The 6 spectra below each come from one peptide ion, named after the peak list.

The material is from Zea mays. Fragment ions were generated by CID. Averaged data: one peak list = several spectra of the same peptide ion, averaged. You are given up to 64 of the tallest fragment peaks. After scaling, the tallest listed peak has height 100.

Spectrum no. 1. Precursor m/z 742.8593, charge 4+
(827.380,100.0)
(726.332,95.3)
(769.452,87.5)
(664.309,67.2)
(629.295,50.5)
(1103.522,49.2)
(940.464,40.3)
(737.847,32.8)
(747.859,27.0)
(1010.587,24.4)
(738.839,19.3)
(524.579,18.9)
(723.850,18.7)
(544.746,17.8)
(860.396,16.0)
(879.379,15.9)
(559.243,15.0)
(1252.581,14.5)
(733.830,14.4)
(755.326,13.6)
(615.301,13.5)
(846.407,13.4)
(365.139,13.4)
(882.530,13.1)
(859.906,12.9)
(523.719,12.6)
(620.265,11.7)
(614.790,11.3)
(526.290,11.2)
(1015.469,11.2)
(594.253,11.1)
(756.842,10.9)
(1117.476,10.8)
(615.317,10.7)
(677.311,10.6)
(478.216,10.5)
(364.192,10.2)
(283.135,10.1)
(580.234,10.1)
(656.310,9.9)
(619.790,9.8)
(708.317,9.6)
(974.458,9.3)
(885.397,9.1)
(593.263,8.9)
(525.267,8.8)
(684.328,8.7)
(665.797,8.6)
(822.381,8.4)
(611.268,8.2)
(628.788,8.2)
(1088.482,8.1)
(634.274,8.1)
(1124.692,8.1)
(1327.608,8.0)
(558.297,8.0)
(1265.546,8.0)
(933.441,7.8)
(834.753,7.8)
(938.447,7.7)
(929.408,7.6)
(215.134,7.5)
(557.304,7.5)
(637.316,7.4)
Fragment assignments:
215.134: int(IT)
525.267: int(FYIT)
544.746: b10++
580.234: int(PSEHE)
593.263: b11++
611.268: y5-H2O
619.790: b12-H2O++
620.265: b12-NH3++
628.788: b12++
629.295: y5
664.309: b13++
708.317: y6-H2O
726.332: y6
737.847: b14++
738.839: y12-H2O++
747.859: y12++
827.380: y7
859.906: b16++
860.396: b16++ isotope
933.441: b17++
940.464: y8
1088.482: b10
1103.522: y9
1265.546: y22-NH3++
1327.608: b13
ID: PLPNLAHDDDPAAFPFFYITPSEHEK - 0.90

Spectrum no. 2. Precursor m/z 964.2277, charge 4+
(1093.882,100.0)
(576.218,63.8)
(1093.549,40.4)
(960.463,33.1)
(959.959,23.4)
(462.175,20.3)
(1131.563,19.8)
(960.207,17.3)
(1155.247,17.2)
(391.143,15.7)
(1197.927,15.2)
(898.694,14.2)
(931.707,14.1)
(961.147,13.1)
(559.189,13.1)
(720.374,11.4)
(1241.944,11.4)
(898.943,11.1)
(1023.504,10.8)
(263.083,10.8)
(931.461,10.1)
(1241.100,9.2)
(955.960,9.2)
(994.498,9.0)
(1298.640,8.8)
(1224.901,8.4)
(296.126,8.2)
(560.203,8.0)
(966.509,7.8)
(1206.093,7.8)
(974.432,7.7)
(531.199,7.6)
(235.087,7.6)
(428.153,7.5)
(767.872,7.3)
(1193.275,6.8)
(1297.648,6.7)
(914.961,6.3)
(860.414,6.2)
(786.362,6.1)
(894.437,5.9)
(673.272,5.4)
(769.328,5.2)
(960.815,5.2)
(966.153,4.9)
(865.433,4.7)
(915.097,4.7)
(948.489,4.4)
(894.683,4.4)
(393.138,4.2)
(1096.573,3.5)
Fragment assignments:
235.087: a2
263.083: b2
391.143: b3
462.175: b4
559.189: b5-NH3
560.203: b5-NH3 isotope
576.218: b5
673.272: b6
720.374: y6
769.328: b7-NH3
786.362: b7
898.694: y33++++
898.943: y33++++ isotope
914.961: y16++
931.461: y8-NH3
948.489: y8
959.959: precursor-NH3++++
960.207: precursor-NH3++++ isotope
960.463: precursor-NH3++++ 2nd isotope
960.815: y26+++
961.147: y26+++ isotope
974.432: b9
994.498: y27+++
1023.504: y28+++
1093.549: y30+++
1093.882: y30+++ isotope
1131.563: y31+++
1155.247: y32+++
1197.927: y33+++
ID: MMQANPLSTSSLLASNQNHPSLHGLEFDLPYLEAK - 0.90

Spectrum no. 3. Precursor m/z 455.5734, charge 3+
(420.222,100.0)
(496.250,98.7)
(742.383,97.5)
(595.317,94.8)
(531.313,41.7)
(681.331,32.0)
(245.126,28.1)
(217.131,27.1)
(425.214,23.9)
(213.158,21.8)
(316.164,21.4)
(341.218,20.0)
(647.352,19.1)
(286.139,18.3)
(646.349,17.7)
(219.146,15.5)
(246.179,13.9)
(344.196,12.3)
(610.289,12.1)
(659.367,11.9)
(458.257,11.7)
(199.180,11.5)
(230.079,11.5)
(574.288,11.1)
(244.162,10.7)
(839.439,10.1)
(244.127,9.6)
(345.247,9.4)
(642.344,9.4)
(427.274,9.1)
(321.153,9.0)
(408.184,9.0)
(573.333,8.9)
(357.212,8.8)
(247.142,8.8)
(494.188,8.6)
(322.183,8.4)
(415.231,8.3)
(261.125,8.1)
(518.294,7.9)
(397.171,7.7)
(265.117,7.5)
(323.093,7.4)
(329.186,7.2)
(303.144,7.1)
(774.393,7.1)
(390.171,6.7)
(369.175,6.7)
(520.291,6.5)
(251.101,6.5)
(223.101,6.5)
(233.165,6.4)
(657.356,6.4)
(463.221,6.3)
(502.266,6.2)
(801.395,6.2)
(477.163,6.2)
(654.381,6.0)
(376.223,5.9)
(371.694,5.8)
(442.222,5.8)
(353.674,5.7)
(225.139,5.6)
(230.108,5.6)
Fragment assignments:
213.158: b2
246.179: y2
345.247: y3
376.223: b3
531.313: y5
574.288: b5-NH3
642.344: y6-NH3
659.367: y6
774.393: y7
ID: LVYTNDQGEVVK - 0.90

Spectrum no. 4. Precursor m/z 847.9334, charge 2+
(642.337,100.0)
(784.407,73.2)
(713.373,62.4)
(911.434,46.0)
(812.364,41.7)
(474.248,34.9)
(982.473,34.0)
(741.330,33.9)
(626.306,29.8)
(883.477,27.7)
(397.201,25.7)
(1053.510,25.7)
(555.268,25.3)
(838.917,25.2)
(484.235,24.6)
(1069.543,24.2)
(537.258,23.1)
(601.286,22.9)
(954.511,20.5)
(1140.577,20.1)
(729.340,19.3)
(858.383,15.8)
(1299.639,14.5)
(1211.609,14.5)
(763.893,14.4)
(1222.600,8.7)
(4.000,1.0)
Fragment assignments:
397.201: b4
474.248: y4
484.235: b5
537.258: b6-H2O
555.268: b6
626.306: b7
642.337: y6
713.373: y7
741.330: b8
784.407: y8
812.364: b9
838.917: precursor-H2O++
883.477: y9
911.434: b10
954.511: y10
982.473: b11
1053.510: b12
1069.543: y11
1140.577: y12
1211.609: y13
ID: PVAESAADAVAAPAPETK - 0.99

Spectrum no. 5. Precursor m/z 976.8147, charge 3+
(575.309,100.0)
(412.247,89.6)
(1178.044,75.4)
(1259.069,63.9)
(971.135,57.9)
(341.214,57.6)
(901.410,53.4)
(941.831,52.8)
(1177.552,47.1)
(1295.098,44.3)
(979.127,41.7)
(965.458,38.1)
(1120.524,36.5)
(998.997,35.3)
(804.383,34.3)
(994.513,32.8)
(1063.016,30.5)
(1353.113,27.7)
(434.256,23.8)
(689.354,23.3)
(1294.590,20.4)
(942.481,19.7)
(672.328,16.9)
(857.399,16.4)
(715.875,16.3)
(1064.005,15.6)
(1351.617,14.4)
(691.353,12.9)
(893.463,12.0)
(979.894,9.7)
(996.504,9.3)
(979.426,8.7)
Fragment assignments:
341.214: b3
412.247: b4
434.256: y4
575.309: b5
672.328: b6-NH3
689.354: b6
715.875: y13++
804.383: b7
893.463: y8
901.410: y24+++
971.135: precursor-NH3+++
994.513: y9
1063.016: y19++
1120.524: y20++
1177.552: y21++
1178.044: y21++ isotope
1259.069: y22++
1294.590: y23++
1295.098: y23++ isotope
1351.617: y24++
ID: LLNAYNDESDYTVLSHVTSVC(cam)LSISK - 0.90

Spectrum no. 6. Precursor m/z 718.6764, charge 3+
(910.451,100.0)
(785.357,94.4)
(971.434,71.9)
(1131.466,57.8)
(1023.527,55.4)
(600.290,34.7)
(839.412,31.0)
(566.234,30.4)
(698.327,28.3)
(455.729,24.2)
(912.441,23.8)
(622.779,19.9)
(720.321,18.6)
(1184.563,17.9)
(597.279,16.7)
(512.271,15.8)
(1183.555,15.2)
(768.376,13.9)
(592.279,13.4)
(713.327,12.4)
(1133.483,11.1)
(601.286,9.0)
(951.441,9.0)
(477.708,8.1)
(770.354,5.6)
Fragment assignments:
455.729: b9++
477.708: y8-NH3++
512.271: b10++
566.234: y9++
592.279: b11++
597.279: y5
600.290: b5
601.286: b5 isotope
622.779: y10++
698.327: y6
720.321: y13-H2O++
768.376: b7
770.354: b14-H2O++
785.357: y7
839.412: b8
910.451: b9
971.434: y8
1023.527: b10
1131.466: y9
1183.555: b11
1184.563: b11 isotope
ID: MLFHAPAAAIC(cam)WSTYEASK - 0.99